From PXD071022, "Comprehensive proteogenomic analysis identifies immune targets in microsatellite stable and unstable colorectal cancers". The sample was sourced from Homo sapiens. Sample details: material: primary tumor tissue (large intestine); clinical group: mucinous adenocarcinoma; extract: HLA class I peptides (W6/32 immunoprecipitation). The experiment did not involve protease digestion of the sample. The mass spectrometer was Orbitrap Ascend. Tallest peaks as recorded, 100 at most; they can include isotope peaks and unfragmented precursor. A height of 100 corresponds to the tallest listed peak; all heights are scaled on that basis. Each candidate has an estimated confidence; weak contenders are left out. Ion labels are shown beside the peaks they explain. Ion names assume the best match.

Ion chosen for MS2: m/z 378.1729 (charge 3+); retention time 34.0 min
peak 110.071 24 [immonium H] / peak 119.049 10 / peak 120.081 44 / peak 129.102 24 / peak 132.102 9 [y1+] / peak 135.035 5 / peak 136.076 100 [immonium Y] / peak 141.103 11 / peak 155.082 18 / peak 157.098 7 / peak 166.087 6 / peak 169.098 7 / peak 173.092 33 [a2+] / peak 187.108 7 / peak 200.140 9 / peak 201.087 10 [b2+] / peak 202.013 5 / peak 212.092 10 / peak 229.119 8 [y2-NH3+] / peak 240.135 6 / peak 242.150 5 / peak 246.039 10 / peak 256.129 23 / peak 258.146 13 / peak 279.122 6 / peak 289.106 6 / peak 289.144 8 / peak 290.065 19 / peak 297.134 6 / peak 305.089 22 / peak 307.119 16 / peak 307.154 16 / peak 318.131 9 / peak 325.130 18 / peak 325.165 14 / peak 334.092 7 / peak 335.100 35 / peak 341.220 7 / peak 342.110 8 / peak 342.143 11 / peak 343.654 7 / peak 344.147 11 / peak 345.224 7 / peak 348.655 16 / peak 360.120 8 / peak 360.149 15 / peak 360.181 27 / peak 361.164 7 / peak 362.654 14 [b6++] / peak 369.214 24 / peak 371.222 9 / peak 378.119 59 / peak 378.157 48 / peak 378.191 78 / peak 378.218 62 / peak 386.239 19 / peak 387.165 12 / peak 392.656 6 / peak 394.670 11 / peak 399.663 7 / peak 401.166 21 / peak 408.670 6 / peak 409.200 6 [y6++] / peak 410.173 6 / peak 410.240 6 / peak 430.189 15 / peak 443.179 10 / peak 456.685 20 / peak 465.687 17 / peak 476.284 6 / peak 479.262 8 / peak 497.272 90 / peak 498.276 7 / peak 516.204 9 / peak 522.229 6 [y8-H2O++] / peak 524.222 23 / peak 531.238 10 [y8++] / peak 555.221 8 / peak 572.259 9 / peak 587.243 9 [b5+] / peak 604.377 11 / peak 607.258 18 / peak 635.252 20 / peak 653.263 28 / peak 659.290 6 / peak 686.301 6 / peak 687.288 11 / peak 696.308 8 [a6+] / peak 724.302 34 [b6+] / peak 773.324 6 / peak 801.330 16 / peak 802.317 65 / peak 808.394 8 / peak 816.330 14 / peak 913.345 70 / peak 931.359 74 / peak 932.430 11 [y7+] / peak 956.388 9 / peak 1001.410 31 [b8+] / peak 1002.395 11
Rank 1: AEDDRHYNI
Confidence: 98%
Calculated mass: 1131.4945 Da
Protein: Ubiquitin thioesterase otulin (OTULIN, Q96BN8)
Position in protein: 334-342
Taxon: Homo sapiens